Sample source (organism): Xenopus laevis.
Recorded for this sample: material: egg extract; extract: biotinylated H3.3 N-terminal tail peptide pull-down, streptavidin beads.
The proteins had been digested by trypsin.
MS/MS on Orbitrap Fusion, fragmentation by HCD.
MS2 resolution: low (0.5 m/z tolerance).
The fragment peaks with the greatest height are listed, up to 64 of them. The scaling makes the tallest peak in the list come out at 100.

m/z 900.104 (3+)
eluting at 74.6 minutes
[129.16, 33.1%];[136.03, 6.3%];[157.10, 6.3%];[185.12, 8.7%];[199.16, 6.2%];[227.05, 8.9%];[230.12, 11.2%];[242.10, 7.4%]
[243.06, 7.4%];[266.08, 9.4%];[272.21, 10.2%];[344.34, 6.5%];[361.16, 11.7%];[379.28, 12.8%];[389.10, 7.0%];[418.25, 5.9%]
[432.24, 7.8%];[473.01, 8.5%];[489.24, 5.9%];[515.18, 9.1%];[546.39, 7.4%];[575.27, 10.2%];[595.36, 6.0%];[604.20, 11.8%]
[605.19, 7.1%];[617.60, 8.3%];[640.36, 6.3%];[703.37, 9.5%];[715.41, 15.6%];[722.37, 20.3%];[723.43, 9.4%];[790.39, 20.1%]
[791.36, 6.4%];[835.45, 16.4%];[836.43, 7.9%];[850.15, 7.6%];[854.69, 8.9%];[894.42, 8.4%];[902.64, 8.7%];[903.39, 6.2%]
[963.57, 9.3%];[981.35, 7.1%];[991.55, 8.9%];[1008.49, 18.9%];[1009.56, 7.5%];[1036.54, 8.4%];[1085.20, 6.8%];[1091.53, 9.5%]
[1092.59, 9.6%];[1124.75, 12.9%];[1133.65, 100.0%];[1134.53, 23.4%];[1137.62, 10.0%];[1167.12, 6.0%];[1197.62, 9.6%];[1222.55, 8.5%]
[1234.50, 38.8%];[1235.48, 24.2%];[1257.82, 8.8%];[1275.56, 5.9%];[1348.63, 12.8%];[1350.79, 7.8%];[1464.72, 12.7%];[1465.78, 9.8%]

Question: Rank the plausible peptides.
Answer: HQLPVFLQQMQNPESMSVMSNPR
How sure: very high, 99%

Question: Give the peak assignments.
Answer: 1234.50 y11; 1235.48 y11+i; 722.37 b6; 790.39 y7; 1008.49 y9; 835.45 b7; 379.28 b3; 1348.63 y12; 1464.72 b12; 604.20 y5; 361.16 b3-18; 575.27 b5; 272.21 y2; 1137.62 y10; 1465.78 b12+i; 1091.53 b9; 703.37 y6; 266.08 b2; 723.43 b6+i; 963.57 b8; 1222.55 b10; 894.42 parent-18(3+); 617.60 y11(2+); 836.43 b7+i; 1350.79 b11; 1009.56 y9+i; 546.39 b9(2+); 791.36 y7+i; 157.10 y1-18; 418.25 b7(2+)